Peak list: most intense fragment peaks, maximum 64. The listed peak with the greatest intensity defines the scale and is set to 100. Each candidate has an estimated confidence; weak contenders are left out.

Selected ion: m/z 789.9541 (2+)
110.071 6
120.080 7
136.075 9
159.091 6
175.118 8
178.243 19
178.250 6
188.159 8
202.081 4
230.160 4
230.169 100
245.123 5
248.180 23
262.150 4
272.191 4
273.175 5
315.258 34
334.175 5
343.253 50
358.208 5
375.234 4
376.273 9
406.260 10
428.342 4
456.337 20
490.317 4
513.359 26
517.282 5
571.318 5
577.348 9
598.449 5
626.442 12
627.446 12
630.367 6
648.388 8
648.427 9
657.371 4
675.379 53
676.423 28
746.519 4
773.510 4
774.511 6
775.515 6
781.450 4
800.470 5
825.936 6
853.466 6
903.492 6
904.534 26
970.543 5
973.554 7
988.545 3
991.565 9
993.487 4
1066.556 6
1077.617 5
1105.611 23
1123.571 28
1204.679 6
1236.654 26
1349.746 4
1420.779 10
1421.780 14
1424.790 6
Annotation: 175.118 y1+ | 262.150 y2+ | 375.234 y3+ | 675.379 y6+ | 903.492 y8+ | 1066.556 y9+ | 1123.571 y10+ | 1236.654 y11+ | 343.253 b1+ | 456.337 b2+ | 513.359 b3+ | 676.423 b4+ | 904.534 b6+ | 991.565 b7+ | 1105.611 b8+ | 1204.679 b9+ | 245.123 y2-NH3+ | 358.208 y3-NH3+ | 571.318 y5-NH3+ | 657.371 y6-H2O+ | 973.554 b7-H2O+ | 315.258 a1+ | 428.342 a2+ | 648.427 a4+ | 1077.617 a8+ | 781.450 p-NH3++ | 202.081 int. SN | 334.175 int. LGY | 136.075 imm Y | 230.169 tag ion
Match: [TMT6plex]-ILGYLN[Deamidated]SNVLSR
ID confidence: 0.99
Alternatives: none close
Mods: a TMT 6/10/11-plex tag on the N-terminus and deamidation on N6; Calculated monoisotopic mass: 1577.8980 Da; Precursor error: -2.8 ppm; Intensity explained: 68%; Cleavages seen: 10 of 11; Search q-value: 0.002; Protein match: Sodium-dependent neutral amino acid transporter SLC6A17 (Slc6a17, Q8BJI1); Species: Mus musculus; Neutral mass: 1577.894 Da; Order not fixed by the main ion series: L5-N6

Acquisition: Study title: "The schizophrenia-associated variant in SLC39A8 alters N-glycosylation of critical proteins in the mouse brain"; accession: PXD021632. The biological source of the sample is Mus musculus. Digestion of the proteins employed trypsin. MS2 spectra: HCD, acquired on Orbitrap Fusion Lumos.